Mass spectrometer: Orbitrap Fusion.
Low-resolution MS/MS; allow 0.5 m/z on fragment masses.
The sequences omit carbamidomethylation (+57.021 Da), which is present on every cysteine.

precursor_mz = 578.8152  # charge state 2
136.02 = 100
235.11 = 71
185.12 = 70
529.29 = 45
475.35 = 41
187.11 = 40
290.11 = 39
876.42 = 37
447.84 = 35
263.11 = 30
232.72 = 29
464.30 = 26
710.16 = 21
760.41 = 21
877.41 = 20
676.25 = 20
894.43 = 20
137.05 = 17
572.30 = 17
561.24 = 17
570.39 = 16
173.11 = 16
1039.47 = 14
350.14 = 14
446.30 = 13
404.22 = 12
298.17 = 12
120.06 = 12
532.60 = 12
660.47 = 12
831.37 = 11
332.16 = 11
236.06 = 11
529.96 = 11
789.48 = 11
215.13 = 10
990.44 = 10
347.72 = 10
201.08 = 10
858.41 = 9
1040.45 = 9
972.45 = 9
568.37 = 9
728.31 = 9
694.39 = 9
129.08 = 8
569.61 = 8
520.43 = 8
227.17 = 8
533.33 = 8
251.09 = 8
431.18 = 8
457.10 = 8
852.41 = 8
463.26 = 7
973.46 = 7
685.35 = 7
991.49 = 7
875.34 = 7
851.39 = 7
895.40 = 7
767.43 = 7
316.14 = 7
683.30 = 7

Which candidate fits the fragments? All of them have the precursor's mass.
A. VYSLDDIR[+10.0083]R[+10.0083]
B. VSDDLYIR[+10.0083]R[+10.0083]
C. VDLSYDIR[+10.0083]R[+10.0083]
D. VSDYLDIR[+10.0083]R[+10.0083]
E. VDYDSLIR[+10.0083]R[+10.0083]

A, sequence VYSLDDIR[+10.0083]R[+10.0083]. b and y ion matches: 13 for A, 6 for B, 6 for C, 6 for D and 5 for E.

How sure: near certain
Fragment matches: 136.02 imm(Y) | 185.12 y1 | 235.11 a2 | 263.11 b2 | 290.11 y4²⁺ | 332.16 b3-H2O | 347.72 y5²⁺ | 350.14 b3 | 404.22 y6²⁺ | 446.30 y3-H2O | 447.84 y7²⁺ | 463.26 b4 | 464.30 y3 | 520.43 y8-H2O²⁺ | 529.29 y8²⁺ | 694.39 y5 | 894.43 y7 | 895.40 y7 13C | 972.45 b8